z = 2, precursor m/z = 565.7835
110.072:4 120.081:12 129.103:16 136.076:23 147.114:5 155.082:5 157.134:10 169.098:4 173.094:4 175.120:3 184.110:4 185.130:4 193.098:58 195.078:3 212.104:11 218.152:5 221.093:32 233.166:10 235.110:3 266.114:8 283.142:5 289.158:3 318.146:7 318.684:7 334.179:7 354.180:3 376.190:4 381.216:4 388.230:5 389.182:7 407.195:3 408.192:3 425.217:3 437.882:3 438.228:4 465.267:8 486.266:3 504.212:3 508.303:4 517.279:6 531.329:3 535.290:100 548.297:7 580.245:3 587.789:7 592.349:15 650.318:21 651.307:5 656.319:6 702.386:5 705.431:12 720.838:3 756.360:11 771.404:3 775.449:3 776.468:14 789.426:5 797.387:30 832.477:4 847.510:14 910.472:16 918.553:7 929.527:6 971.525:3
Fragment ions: 147.114 (y1), 218.152 (y2), 381.216 (y3), 535.290 (y5), 650.318 (y6), 797.387 (y7), 910.472 (y8), 221.093 (b2), 334.179 (b3), 129.103 (y1-H2O), 193.098 (a2), 155.082 (int(PG)), 235.110 (int(YA)), 318.146 (int(PGY)), 376.190 (int(LFD)), 389.182 (int(PGYA)), 120.081 (F immonium), 136.076 (Y immonium)
Proposed peptide: GYLFDPGYAK (99%)
Modifications: none | Share of listed intensity explained: 57% | Backbone bonds with an ion: 7 of 9 | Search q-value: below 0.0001 | Protein: Aminotransferase (C3Y92_05375, A0A4P6HHU7) | Precursor neutral mass: 1129.552 Da | Order taken from the database: G1-Y2, P6-G7

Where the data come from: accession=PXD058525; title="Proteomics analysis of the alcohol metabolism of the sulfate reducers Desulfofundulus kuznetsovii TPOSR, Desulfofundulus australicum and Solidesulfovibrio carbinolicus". Sample conditions: material: cells; genotype: wild type; treatment: electron donor: methanol; dose: 20 mM; medium: sulfate basal medium with cobalt and vitamin B12; time: mid-exponential phase. The sample was digested using trypsin. The mass spectrometer used was Orbitrap Exploris 480, with HCD as the fragmentation method.